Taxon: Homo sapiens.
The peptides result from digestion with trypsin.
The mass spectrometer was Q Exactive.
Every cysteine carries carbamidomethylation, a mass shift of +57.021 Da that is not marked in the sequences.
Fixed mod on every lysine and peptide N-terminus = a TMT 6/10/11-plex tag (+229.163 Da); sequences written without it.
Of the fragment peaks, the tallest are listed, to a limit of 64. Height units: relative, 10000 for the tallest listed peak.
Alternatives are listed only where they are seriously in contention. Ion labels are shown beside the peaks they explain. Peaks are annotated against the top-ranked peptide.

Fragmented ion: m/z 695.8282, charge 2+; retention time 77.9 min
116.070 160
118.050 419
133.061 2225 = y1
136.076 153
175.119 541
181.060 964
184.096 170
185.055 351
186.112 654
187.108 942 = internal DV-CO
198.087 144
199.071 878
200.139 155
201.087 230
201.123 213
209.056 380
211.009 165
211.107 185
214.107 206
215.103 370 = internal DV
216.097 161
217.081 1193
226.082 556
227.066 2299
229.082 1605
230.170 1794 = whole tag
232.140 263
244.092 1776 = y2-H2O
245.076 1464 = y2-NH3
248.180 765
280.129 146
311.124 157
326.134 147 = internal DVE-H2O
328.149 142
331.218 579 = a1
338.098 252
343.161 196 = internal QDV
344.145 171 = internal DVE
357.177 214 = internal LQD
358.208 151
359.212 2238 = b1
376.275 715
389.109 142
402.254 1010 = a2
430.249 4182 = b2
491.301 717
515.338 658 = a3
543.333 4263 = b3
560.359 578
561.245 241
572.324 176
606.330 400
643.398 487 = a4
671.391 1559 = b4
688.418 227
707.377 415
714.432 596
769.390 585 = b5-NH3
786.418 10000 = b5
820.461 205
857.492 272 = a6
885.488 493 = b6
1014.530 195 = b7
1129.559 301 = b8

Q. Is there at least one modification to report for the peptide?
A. No modification to report.

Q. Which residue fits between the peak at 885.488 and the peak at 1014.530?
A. It works out to 129.042, which fits glutamate (E) (residue mass 129.043).

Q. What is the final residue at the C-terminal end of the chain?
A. Asparagine, written N.

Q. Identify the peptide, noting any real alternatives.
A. EALQDVEDEN, probability 0.99